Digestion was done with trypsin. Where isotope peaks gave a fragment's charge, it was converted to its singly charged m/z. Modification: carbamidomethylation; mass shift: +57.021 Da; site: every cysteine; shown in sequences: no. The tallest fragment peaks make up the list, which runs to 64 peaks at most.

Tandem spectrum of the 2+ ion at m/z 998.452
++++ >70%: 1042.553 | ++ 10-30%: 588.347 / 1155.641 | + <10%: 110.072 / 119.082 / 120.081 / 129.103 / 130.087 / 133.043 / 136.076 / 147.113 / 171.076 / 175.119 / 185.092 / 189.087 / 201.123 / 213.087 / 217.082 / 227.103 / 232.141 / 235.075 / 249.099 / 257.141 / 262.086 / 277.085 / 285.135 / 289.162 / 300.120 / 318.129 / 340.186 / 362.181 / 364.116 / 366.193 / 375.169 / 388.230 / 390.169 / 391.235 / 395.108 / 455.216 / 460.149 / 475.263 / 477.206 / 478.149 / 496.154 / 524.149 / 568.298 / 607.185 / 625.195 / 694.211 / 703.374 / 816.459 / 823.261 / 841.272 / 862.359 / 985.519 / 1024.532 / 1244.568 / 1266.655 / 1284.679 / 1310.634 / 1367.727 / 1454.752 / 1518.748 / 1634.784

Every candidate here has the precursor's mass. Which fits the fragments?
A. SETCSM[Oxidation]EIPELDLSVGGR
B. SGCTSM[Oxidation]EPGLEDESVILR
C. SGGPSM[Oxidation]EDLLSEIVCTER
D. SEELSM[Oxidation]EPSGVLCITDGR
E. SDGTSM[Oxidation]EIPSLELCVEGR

Pick A, SETCSM[Oxidation]EIPELDLSVGGR. b and y ion matches: 15 for A, 1 for B, 1 for C, 3 for D and 2 for E.

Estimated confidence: 98%
Explained peaks: 1042.55 (y10) | 588.35 (y6) | 1155.64 (y11) | 289.16 (y3) | 1284.68 (y12) | 475.26 (y5) | 217.08 (b2) | 364.12 (int. SM[Oxidation]E) | 703.37 (y7) | 816.46 (y8) | 524.15 (int. CSM[Oxidation]E) | 175.12 (y1) | 1454.75 (y14-64) | 262.09 (int. TC) | 300.12 (b3-18) | 277.09 (int. M[Oxidation]E) | 318.13 (b3) | 235.08 (int. SM[Oxidation]) | 388.23 (y4) | 823.26 (b7-18) | 133.04 (Imm-C(cam)) | 1367.73 (y13-64) | 455.22 (int. PELD) | 841.27 (b7) | 1518.75 (y14) | 460.15 (b4-18) | 395.11 (int. CSM[Oxidation]) | 390.17 (int. M[Oxidation]EI) | 189.09 (a2) | 496.15 (int. TCSM[Oxidation]) | 201.12 (int. LS) | 227.10 (int. PE) | 232.14 (y2) | 340.19 (int. EIP) | 568.30 (int. PELDL)